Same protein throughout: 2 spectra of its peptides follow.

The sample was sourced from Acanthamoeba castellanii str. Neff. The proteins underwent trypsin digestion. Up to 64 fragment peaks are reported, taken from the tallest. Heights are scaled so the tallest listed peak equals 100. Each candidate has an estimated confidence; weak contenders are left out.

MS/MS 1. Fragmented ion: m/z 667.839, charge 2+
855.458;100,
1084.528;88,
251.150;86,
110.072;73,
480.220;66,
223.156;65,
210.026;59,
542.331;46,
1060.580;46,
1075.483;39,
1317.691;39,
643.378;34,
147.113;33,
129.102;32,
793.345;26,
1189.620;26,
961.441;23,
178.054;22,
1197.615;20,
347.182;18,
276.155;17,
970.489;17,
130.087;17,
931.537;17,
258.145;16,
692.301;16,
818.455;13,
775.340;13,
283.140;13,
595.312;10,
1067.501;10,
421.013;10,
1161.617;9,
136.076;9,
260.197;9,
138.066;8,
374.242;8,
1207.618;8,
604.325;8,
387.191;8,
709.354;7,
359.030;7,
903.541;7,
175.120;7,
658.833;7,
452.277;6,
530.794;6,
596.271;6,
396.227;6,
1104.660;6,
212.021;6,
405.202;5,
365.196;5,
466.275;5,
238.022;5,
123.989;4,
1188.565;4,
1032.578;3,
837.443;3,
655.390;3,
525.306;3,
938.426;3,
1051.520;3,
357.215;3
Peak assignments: y1 (147.113); y2 (260.197); y3 (374.242); y5 (542.331); y6 (643.378); y8 (855.458); y9 (970.489); y10 (1084.528); y11 (1197.615); b2 (251.150); b3 (365.196); b4 (480.220); b6 (692.301); b7 (793.345); b9 (961.441); b10 (1075.483); b11 (1188.565); y1-18 (129.102); y1-17 (130.087); y3-17 (357.215); y5-17 (525.306); y8-18 (837.443); y10-17 (1067.501); b3-18 (347.182); b7-18 (775.340); a2 (223.156); precursor-18^2 (658.833); PAN internal (283.140); PANI internal (396.227); PDTPAN internal (596.271); imm. H (110.072)
Sequence: HLNDPDTPANIK (near certain)

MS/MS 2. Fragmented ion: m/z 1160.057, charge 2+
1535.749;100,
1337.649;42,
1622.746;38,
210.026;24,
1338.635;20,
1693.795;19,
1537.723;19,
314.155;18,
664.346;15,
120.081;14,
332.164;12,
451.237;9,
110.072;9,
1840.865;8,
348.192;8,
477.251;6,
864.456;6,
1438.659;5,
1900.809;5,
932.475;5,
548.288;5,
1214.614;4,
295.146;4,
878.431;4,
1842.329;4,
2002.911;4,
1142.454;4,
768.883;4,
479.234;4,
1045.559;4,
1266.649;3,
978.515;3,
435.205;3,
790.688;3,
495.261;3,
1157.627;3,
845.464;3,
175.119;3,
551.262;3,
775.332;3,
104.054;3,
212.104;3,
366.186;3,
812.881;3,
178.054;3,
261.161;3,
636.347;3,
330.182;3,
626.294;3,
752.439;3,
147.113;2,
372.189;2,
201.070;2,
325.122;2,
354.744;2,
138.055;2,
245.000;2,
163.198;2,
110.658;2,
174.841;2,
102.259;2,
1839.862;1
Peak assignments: y1 (147.113); y6 (664.346); y8 (864.456); y9 (978.515); y12 (1337.649); y14 (1535.749); y15 (1622.746); y16 (1693.795); y17 (1840.865); b3 (332.164); b4 (479.234); b5 (626.294); b2-18 (201.070); b3-18 (314.155); a4 (451.237); LF internal (261.161); FF internal (295.146); SLF-18 internal (330.182); SLF internal (348.192); SLFF internal (495.261); imm. M (104.054); imm. F (120.081)
Sequence: MSLFFASPTPMMNSLSETTVK (near certain)

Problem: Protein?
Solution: Ras subfamily protein, putative (ACA1_064410, L8GXE8).

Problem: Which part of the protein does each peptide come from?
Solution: MSLFFASPTPMMNSLSETTVK (158-178), HLNDPDTPANIK (285-296).

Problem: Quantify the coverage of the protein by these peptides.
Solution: They account for 33 of the protein's 302 residues (11%).